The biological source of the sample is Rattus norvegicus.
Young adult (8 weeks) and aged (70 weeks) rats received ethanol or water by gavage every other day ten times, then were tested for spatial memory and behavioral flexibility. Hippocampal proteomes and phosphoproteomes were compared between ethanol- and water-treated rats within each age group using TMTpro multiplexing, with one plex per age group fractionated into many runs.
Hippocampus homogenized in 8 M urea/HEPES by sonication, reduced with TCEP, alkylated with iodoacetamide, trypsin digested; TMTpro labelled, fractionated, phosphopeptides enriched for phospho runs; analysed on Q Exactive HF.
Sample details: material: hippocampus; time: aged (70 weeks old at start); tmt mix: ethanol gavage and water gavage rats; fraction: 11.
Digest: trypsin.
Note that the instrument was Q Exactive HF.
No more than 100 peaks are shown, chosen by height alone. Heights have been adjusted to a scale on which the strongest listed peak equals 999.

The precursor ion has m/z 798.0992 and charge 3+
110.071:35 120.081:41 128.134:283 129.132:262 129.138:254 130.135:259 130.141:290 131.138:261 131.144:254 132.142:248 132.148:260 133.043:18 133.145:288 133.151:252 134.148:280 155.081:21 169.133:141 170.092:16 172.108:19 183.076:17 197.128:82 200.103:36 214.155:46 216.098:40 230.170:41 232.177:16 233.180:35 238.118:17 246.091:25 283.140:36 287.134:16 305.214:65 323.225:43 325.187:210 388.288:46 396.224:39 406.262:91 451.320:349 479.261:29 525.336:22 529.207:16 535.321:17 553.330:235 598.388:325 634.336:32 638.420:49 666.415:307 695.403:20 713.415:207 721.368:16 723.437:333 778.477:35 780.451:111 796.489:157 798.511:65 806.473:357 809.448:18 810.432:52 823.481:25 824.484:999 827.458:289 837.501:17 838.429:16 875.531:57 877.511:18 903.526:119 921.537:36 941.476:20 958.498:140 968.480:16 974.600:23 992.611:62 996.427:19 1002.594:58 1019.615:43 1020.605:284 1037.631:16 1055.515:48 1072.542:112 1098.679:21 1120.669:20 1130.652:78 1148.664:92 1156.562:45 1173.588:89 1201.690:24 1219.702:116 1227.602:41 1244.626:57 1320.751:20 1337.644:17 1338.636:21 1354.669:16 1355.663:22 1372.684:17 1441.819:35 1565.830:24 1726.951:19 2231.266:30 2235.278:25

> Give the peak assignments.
[(824.484, "b5"), (806.473, "b5-H2O"), (451.320, "y1"), (723.437, "b4"), (598.388, "y2"), (666.415, "b3"), (130.141, "tag reporter"), (827.458, "y4"), (133.145, "tag reporter"), (1020.605, "b7"), (128.134, "tag reporter"), (134.148, "tag reporter"), (129.132, "tag reporter"), (131.138, "tag reporter"), (132.148, "tag reporter"), (130.135, "tag reporter"), (129.138, "tag reporter"), (131.144, "tag reporter"), (133.151, "tag reporter"), (132.142, "tag reporter"), (553.330, "b2"), (325.187, "int PVQ"), (713.415, "y3"), (796.489, "a5"), (169.133, "int PV-CO"), (958.498, "y5"), (903.526, "b6-H2O"), (1219.702, "b9"), (1072.542, "y6"), (1148.664, "b8"), (406.262, "b1"), (1173.588, "y7"), (197.128, "int PV"), (1130.652, "b8-H2O"), (305.214, "tag ion"), (992.611, "a7"), (1002.594, "b7-H2O"), (1244.626, "y8"), (810.432, "y4-NH3"), (638.420, "a3"), (1055.515, "y6-NH3"), (1156.562, "y7-NH3"), (120.081, "Imm-F"), (1227.602, "y8-NH3"), (216.098, "int TN"), (396.224, "int PVQA"), (921.537, "b6"), (200.103, "int QA"), (246.091, "int NM"), (1201.690, "b9-H2O"), (1565.830, "b12"), (525.336, "a2"), (1355.663, "y9-NH3"), (941.476, "y5-NH3"), (1320.751, "b10"), (695.403, "y3-H2O"), (1120.669, "a8"), (172.108, "int QA-CO"), (809.448, "y4-H2O"), (535.321, "b2-H2O"), (1372.684, "y9"), (287.134, "int ATN"), (1354.669, "y9-H2O")]

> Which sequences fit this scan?
[+304.2071]-TFIGTPVQATNMNDFK[+304.2071] 99%

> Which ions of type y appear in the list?
y1, y2, y3, y4, y5, y6, y7, y8 and y9.

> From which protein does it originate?
Thioredoxin-like protein 1 (Txnl1, Q920J4), residues 264 to 279.